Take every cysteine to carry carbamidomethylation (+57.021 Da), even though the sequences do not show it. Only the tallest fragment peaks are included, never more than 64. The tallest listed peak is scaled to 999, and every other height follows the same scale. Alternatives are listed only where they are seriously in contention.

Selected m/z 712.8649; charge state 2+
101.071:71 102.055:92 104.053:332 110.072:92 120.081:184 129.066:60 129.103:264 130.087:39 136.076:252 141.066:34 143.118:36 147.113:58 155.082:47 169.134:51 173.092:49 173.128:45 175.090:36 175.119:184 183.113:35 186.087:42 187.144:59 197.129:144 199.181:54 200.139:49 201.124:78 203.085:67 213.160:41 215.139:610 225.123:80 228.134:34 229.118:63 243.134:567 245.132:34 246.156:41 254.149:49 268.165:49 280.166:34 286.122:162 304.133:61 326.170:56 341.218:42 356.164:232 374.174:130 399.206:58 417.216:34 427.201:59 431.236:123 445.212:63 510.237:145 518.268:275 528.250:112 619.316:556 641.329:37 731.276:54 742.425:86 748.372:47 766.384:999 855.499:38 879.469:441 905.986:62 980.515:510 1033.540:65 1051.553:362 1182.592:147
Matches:
- ELMATLFTSGQAR 99%
PTMs: none | Formula: C61H101N17O20S | Theoretical neutral mass: 1423.7129 Da | Precursor error: +1.6 ppm | From protein: Peroxisomal bifunctional enzyme (ehhadh, A0A8C4NT06) | Location: 253-265 | Protein's organism: Dicentrarchus labrax | Observed mass: 1423.715 Da | Residues the ladder does not order: E1-L2, G10-Q11
Marked peaks:
101.071  imm Q
102.055  a1
104.053  imm M
120.081  imm F
155.082  internal AT-18
173.092  internal AT
175.090  internal MA-28
175.119  y1
186.087  internal GQ
203.085  internal MA
215.139  a2
225.123  b2-18
243.134  b2
245.132  internal LM
246.156  y2
286.122  internal MAT-18
304.133  internal MAT
356.164  b3-18
374.174  b3
417.216  a4
427.201  b4-18
431.236  y4
445.212  b4
518.268  y5
528.250  b5-18
619.316  y6
641.329  b6-18
748.372  y7-18
766.384  y7
879.469  y8
980.515  y9
1033.540  y10-18
1051.553  y10
1182.592  y11

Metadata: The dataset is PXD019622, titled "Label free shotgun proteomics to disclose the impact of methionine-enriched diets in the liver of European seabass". In terms of species, the sample is from Dicentrarchus labrax. European seabass juveniles were fed plant-based diets with four dietary methionine levels (0.77%, 1%, 1.36% and 1.66% w/w; 1% is the reference diet) for 85 days in triplicate tanks. Liver proteomes of three fish per tank (nine per diet) were compared by label-free shotgun proteomics to assess the hepatic response to methionine supplementation. The peptides come from proteins digested with trypsin. Analysis was carried out on Q Exactive.